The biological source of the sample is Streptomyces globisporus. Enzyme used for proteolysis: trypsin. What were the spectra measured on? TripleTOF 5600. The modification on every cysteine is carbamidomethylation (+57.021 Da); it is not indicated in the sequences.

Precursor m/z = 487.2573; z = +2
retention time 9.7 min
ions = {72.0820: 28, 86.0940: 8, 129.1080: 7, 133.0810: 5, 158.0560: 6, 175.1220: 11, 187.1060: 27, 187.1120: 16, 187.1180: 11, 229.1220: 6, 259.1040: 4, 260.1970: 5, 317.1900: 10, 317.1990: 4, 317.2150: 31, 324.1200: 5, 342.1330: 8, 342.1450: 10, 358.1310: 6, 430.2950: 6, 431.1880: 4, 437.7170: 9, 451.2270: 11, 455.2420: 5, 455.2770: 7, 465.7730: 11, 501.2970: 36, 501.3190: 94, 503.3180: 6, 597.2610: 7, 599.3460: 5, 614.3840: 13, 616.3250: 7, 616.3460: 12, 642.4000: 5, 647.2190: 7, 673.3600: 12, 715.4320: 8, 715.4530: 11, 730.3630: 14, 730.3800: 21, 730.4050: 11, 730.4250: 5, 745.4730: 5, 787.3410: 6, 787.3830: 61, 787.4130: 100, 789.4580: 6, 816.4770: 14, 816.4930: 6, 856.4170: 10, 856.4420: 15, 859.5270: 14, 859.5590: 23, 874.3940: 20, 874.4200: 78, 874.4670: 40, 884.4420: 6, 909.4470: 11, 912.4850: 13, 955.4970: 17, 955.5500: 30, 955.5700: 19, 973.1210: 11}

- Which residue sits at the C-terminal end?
  R, that is, arginine.

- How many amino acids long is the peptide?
  Number of residues: 11.

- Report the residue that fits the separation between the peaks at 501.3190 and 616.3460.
  Gap: 115.0270 | Match: aspartate (D) | Residue mass: 115.0269

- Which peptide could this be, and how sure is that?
  VSGGGDALAAR
Conf.: almost certain, 99%
Lower-ranked matches: -

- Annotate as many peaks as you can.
  - 175.1220: y1+
- 317.1900: y3+
- 501.3190: y5+
- 616.3460: y6+
- 673.3600: y7+
- 730.3800: y8+
- 787.4130: y9+
- 437.7170: y10++
- 187.1060: b2+
- 856.4170: y10-H2O+
- 259.1040: int(SGGG)
- 72.0820: V immonium
- 86.0940: L/I immonium

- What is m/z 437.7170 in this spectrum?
  m/z 437.7170: y10++, the last 10 residues (SGGGDALAAR), charge 2+.

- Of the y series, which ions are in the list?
  y1, y3, y5, y6, y7, y8, y9 and y10.

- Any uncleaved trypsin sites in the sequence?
  None were missed.

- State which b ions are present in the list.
  b2.